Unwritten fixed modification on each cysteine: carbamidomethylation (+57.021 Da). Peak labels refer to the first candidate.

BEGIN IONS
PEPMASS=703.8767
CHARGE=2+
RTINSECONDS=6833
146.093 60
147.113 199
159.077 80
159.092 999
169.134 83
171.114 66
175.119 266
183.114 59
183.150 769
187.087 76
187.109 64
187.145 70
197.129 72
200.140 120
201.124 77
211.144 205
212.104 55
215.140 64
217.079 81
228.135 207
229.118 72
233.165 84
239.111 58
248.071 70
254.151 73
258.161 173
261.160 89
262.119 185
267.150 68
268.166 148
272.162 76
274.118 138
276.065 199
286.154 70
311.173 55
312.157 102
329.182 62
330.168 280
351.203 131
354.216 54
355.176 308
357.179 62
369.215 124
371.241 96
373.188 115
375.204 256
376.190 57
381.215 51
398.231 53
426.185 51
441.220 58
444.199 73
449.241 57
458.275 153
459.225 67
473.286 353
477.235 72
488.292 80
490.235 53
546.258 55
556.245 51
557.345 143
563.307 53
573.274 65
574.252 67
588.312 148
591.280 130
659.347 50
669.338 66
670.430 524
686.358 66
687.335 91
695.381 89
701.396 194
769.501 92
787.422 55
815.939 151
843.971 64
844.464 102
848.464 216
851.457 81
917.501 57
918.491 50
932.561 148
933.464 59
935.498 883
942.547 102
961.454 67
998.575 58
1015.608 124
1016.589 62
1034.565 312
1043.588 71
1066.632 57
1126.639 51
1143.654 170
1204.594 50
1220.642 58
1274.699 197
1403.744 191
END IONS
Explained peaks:
| m/z | ion |
|---|---|
| 175.119 | y1 +R |
| 473.286 | y4 +GLQ |
| 588.312 | y5 +D |
| 701.396 | y6 +L |
| 351.203 | y6^2 |
| 848.464 | y7 +F |
| 935.498 | y8 +S |
| 1034.565 | y9 +V |
| 1220.642 | y10 +W |
| 187.109 | b2 +VS |
| 373.188 | b3 +W |
| 286.154 | y2-NH3 |
| 355.176 | b3-H2O |
| 376.190 | internal FLD |
| 159.092 | W immonium |
Hits:
  VSWVSFLDGLQR (prob. 0.99)
Modifications: none
Calculated monoisotopic mass: 1405.7354 Da
Bond coverage: 8 of 11

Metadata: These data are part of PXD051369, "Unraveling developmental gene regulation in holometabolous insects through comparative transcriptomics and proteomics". Origin (species): Bombyx mori. The sample: material: whole animal; time: pupa, day 3 post-pupation; stage: pupa. The proteins had been digested by trypsin. Fragmentation by HCD; spectra measured on Orbitrap Exploris 480.